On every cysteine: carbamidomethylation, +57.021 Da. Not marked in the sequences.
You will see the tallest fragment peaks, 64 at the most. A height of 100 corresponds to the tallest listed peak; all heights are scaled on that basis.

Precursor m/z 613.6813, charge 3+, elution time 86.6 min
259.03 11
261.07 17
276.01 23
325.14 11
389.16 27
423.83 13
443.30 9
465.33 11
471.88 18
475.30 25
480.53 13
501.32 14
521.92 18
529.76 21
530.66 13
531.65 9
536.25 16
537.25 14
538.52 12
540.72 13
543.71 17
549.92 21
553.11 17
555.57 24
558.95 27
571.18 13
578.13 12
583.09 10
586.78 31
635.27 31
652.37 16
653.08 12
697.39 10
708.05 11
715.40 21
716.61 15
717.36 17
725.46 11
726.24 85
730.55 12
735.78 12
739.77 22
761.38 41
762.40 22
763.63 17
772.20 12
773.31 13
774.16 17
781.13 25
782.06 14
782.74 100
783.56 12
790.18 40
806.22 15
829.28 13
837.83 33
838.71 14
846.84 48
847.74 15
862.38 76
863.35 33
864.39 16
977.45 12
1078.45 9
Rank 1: M[Oxidation]QIFVKTLTGKTITLE [very high]
Modified residues: oxidation on M1; Molecular formula: C83H143N19O25S; Error: -0.1 ppm; Intensity explained: 48%; Bonds covered: 8 of 15; Observed mass: 1838.022 Da; Residues whose order the peaks leave open: M1-Q2, K6-L8, G10-T12, I13-T14, L15-E16
Fragment ions: y2 at 261.07, y4 at 475.30, y7 at 761.38, y8 at 862.38, y12^2 at 652.37, y13^2 at 726.24, y14^2 at 782.74, b2 at 276.01, b3 at 389.16, b4 at 536.25, b5 at 635.27, b8 at 977.45, b9 at 1078.45, b14^2 at 790.18, b2-NH3 at 259.03, b13-H2O^2 at 730.55, y15^2 or b15^2 at 846.84, y7 13C at 762.40, y8 13C at 863.35

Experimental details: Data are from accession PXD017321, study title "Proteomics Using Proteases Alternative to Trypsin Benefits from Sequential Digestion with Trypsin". The biological material was derived from Schizosaccharomyces pombe OY26. Recorded for this sample: strain: oy26; material: whole cell lysate; extract: in-gel digest with GluC. The sample was digested using Glu-C. Spectra were acquired by CID fragmentation; the instrument was LTQ Orbitrap Elite. The fragment scans are low resolution (about ±0.5 m/z).